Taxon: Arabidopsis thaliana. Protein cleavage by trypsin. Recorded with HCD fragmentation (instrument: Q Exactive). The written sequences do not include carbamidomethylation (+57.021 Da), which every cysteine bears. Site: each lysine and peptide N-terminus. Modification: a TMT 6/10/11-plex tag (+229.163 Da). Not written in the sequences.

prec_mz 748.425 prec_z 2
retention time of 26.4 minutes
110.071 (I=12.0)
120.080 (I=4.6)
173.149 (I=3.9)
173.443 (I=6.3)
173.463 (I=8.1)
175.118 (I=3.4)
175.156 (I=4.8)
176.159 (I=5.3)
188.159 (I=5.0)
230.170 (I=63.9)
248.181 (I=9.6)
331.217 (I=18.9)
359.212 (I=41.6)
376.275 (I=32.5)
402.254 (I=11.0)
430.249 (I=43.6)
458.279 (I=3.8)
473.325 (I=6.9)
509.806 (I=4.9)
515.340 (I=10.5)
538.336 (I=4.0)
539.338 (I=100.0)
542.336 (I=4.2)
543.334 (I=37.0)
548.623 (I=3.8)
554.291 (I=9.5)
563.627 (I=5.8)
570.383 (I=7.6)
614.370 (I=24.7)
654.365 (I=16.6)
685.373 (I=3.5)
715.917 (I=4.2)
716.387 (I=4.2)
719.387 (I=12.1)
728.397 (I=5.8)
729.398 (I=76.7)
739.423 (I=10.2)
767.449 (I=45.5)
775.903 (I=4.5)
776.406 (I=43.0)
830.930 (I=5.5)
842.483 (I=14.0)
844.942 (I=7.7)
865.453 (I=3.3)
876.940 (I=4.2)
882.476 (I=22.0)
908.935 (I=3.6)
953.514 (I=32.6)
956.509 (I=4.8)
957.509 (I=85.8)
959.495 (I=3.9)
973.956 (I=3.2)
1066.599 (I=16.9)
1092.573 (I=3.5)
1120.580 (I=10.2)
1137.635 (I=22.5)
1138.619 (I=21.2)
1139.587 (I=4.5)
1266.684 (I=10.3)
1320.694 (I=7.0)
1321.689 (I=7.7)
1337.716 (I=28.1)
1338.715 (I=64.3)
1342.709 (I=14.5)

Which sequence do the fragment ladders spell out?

The neutral mass calculated from the precursor m/z 748.425 and charge 2+ is 1494.835 Da.

Start at 19.018 (water plus a proton) and follow the y series from the C-terminus:
y1 376.275: +357.257 = K(+229.16)
y2 539.338: +163.063 = Y
y3 654.365: +115.027 = D
y4 767.449: +113.084 = L/I
y5 882.476: +115.027 = D
y6 953.514: +71.038 = A
y7 1066.599: +113.085 = L/I
y8 1137.635: +71.036 = A
Interval from the last y ion to the full peptide (MH+): 358.21 = E with the terminal +229.16

Series: b; read from: N-terminus; start: a proton (1.007):
b1 359.212: +358.205 = E with the terminal +229.16
b2 430.249: +71.037 = A
b3 543.334: +113.085 = L/I
b4 614.370: +71.036 = A
b5 729.398: +115.028 = D
b6 842.483: +113.085 = L/I
b7 957.509: +115.026 = D
b8 1120.580: +163.071 = Y
Step from the final b ion to the whole peptide (MH+ - H2O): 357.25 = K(+229.16)

With a calculated mass of 1494.834 Da, EALADLDYK is the matched peptide. The mass differences alone cannot distinguish L from I.

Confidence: confident, 99%
Fragment assignments: 376.275 -> y(1) +K, 539.338 -> y(2) +Y, 654.365 -> y(3) +D, 767.449 -> y(4) +L, 882.476 -> y(5) +D, 953.514 -> y(6) +A, 1066.599 -> y(7) +L, 1137.635 -> y(8) +A, 359.212 -> b(1) +E, 430.249 -> b(2) +A, 543.334 -> b(3) +L, 614.370 -> b(4) +A, 729.398 -> b(5) +D, 842.483 -> b(6) +L, 957.509 -> b(7) +D, 1120.580 -> b(8) +Y, 865.453 -> y(5)-17, 331.217 -> a(1), 402.254 -> a(2), 515.340 -> a(3), 1092.573 -> a(8), 739.423 -> precursor-18^2, 230.170 -> cleaved tag